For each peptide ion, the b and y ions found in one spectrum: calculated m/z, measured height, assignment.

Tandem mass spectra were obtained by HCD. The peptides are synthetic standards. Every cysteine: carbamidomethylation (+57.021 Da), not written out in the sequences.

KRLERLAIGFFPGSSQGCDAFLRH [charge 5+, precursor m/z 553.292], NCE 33
m/z 156.0768 I 24 <y1>, m/z 286.6688 I 3 <y4 2+>, m/z 312.1779 I 9 <y2>, m/z 322.1874 I 3 <y5 2+>, m/z 425.2619 I 11 <y3>,
m/z 434.2798 I 2 <b7 2+>, m/z 459.7162 I 2 <y7 2+>, m/z 477.8860 I 15 <y13 3+>, m/z 488.2269 I 6 <y8 2+>, m/z 490.8218 I 2 <b8 2+>,
m/z 519.3326 I 32 <b9 2+>, m/z 552.2562 I 3 <y9 2+>, m/z 572.3303 I 13 <y4>, m/z 592.8668 I 100 <b10 2+>, m/z 595.7722 I 5 <y10 2+>,
m/z 639.2882 I 8 <y11 2+>, m/z 643.3674 I 10 <y5>, m/z 666.4009 I 54 <b11 2+>, m/z 667.7990 I 12 <y12 2+>, m/z 716.3253 I 25 <y13 2+>,
m/z 743.4380 I 6 <b13 2+>, m/z 758.3944 I 7 <y6>, m/z 786.9541 I 1 <b14 2+>, m/z 918.4250 I 3 <y7>, m/z 975.4465 I 8 <y8>

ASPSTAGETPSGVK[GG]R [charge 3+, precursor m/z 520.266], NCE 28
m/z 159.0764 I 19 <b2>, m/z 175.1190 I 6 <y1>, m/z 287.1770 I 4 <y4 2+>, m/z 343.1612 I 1 <b4>, m/z 379.2194 I 100 <y6 2+>,
m/z 417.2568 I 11 <y2>, m/z 429.7432 I 13 <y7 2+>, m/z 444.2089 I 2 <b5>, m/z 515.2460 I 4 <b6>, m/z 516.3253 I 3 <y3>,
m/z 522.7753 I 5 <y9 2+>, m/z 558.2938 I 10 <y10 2+>, m/z 573.3467 I 24 <y4>, m/z 608.8177 I 10 <y11 2+>, m/z 652.3337 I 11 <y12 2+>,
m/z 660.3787 I 29 <y5>, m/z 700.8600 I 99 <y13 2+>, m/z 744.3761 I 3 <y14 2+>, m/z 757.4315 I 66 <y6>, m/z 802.3577 I 2 <b9>,
m/z 858.4792 I 10 <y7>, m/z 987.5218 I 2 <y8>, m/z 1044.5432 I 6 <y9>, m/z 1115.5803 I 2 <y10>

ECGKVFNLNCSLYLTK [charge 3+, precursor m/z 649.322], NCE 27
m/z 147.1128 I 14 <y1>, m/z 248.1605 I 32 <y2>, m/z 290.0805 I 9 <b2>, m/z 361.2445 I 24 <y3>, m/z 442.7310 I 20 <y7 2+>,
m/z 474.7340 I 2 <b8 2+>, m/z 499.7524 I 11 <y8 2+>, m/z 524.3079 I 45 <y4>, m/z 531.7555 I 2 <b9 2+>, m/z 611.7708 I 6 <b10 2+>,
m/z 613.3159 I 3 <y10 2+>, m/z 637.3920 I 33 <y5>, m/z 721.3338 I 7 <b6>, m/z 724.4240 I 65 <y6>, m/z 828.9425 I 54 <y14 2+>,
m/z 835.3767 I 14 <b7>, m/z 884.4546 I 100 <y7>, m/z 908.9579 I 10 <y15 2+>, m/z 948.4608 I 9 <b8>, m/z 998.4976 I 76 <y8>,
m/z 1062.5037 I 3 <b9>, m/z 1111.5817 I 14 <y9>, m/z 1225.6245 I 3 <y10>, m/z 1372.6930 I 3 <y11>

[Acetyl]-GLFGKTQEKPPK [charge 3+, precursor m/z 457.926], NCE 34
m/z 147.1128 I 11 <y1>, m/z 213.1234 I 18 <b2>, m/z 244.1656 I 30 <y2>, m/z 341.2183 I 100 <y3>, m/z 414.2347 I 7 <y7 2+>,
m/z 469.3133 I 9 <y4>, m/z 478.2822 I 12 <y8 2+>, m/z 506.7929 I 57 <y9 2+>, m/z 516.2797 I 4 <b9 2+>, m/z 580.3271 I 79 <y10 2+>,
m/z 598.3559 I 6 <y5>, m/z 726.4145 I 13 <y6>, m/z 827.4622 I 32 <y7>, m/z 1012.5786 I 2 <y9>

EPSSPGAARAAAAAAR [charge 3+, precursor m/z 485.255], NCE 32
m/z 175.1190 I 6 <y1>, m/z 388.2303 I 2 <y4>, m/z 414.7436 I 5 <y9 2+>, m/z 450.2621 I 4 <y10 2+>, m/z 459.2674 I 3 <y5>,
m/z 478.7729 I 20 <y11 2+>, m/z 527.2993 I 100 <y12 2+>, m/z 570.8152 I 11 <y13 2+>, m/z 601.3416 I 2 <y7>, m/z 614.3312 I 30 <y14 2+>,
m/z 662.8577 I 1 <y15 2+>